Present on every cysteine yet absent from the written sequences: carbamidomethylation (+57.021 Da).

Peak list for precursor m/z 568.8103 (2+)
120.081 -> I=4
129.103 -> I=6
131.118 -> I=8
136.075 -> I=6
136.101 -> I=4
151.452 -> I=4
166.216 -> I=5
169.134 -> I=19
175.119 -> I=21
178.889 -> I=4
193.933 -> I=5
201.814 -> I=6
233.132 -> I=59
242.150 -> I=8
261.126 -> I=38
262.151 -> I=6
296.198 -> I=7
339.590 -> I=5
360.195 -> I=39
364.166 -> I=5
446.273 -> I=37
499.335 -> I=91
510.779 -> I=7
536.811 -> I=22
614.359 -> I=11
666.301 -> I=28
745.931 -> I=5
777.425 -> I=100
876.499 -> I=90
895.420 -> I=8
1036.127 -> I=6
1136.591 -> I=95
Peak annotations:
mz,ion
136.075,Y immonium
175.119,y1
233.132,a2
261.126,b2
296.198,b3-64
360.195,b3
499.335,y4
536.811,parent-64(2+)
614.359,y5
777.425,y6
876.499,y7
Ranking:
  M(ox)LVYDPVKR | high
Molecular formula: C51H85N13O14S
Intensity explained: 64%
Residues whose order the peaks leave open: M1-L2, P6-K8

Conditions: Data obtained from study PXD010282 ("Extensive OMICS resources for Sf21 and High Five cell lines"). The study covers Spodoptera frugiperda and Trichoplusia ni. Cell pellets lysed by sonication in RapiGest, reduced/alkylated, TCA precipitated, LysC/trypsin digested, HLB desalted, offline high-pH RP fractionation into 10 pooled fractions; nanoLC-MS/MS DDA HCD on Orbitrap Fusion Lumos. Sample conditions: strain: High Five; material: cells; extract: tryptic peptides, high pH reversed-phase prefractionated; method: MaxQuant Andromeda peak list, HCD FTMS. The peptides result from digestion with trypsin. Note that fragments of known charge are reported as if singly charged.